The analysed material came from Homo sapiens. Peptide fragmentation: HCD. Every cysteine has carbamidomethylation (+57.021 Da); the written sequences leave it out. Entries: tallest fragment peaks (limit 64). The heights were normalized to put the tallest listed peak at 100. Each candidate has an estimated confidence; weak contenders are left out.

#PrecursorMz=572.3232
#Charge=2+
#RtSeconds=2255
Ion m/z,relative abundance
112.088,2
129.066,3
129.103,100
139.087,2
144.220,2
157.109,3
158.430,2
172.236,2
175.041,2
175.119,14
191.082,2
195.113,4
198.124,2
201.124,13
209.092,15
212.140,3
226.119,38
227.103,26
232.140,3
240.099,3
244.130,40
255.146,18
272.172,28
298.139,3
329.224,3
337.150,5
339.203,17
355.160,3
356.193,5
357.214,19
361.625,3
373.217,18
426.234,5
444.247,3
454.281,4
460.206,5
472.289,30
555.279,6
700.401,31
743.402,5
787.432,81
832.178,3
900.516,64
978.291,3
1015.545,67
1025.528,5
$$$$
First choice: KDISEVVTPR (99%)
Mods: none; Theoretical neutral mass: 1142.6295 Da; Matched intensity: 75%; Bonds covered: 8 of 9; Protein match: Complement factor B (CFB, P00751); Organism: Homo sapiens; Precursor neutral mass: 1142.632 Da
Interpreted peaks: 787.432 -> y7, 1015.545 -> y9, 900.516 -> y8, 244.130 -> b2, 226.119 -> b2-H2O, 700.401 -> y6, 472.289 -> y4, 272.172 -> y2, 227.103 -> b2-NH3, 357.214 -> b3, 255.146 -> y2-NH3, 373.217 -> y3, 339.203 -> b3-H2O, 175.119 -> y1, 201.124 -> IS internal, 555.279 -> b5-H2O, 426.234 -> b4-H2O, 356.193 -> y3-NH3, 454.281 -> y4-H2O, 444.247 -> b4, 157.109 -> y1-H2O, 112.088 -> immonium R-NH3